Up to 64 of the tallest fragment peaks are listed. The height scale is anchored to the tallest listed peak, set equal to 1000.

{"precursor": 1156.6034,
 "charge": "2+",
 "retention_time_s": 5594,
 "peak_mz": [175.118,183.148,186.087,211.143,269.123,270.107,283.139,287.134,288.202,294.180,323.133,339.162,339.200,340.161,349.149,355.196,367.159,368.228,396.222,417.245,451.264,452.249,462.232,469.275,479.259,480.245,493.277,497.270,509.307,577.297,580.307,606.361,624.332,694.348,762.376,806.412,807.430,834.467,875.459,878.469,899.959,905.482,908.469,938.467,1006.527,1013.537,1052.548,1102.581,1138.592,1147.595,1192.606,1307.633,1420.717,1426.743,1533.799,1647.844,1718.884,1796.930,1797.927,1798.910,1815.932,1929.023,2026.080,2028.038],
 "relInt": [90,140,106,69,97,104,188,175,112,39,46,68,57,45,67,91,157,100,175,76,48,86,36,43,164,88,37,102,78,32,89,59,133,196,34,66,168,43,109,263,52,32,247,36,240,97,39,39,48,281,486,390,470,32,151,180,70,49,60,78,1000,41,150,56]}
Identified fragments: 175.118 y1; 288.202 y2; 417.245 y3; 580.307 y4; 694.348 y5; 807.430 y6; 878.469 y7; 1006.527 y8; 1192.606 y9; 1307.633 y10; 1420.717 y11; 1533.799 y12; 1647.844 y13; 1718.884 y14; 1815.932 y15; 908.469 y15^2; 1929.023 y16; 2026.080 y17; 1013.537 y17^2; 186.087 b2; 287.134 b3; 497.270 b5; 1797.927 y15-H2O; 1798.910 y15-NH3; 899.959 y15-NH3^2; 269.123 b3-H2O; 270.107 b3-NH3; 367.159 b4-NH3; 479.259 b5-H2O; 480.245 b5-NH3; 577.297 b6-NH3; 762.376 b8-NH3; 875.459 b9-NH3; 1102.581 b11-H2O; 469.275 a5; 1147.595 p-H2O^2; 183.148 PL-CO internal; 211.143 PL internal; 283.139 PAN internal; 396.222 LPAN internal; 462.232 ALNY internal; 493.277 PLPAN internal; 509.307 PANIL internal; 606.361 PLPANI internal; 624.332 PANILD internal
Shortlist: {"QGTPLPANILDWQALNYEIR": "confident, 99%"}
PTMs: none
Mass error: -1.7 ppm
Bond coverage: 18 of 19
Order not fixed by the main ion series: Q1-G2

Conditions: Material from Homo sapiens was analysed. Sample details: material: lung tissue; clinical group: adjacent non-malignant lung tissue; method: nanoLC-MS/MS, Q Exactive Plus, data-dependent, label-free. Fragmentation type: HCD.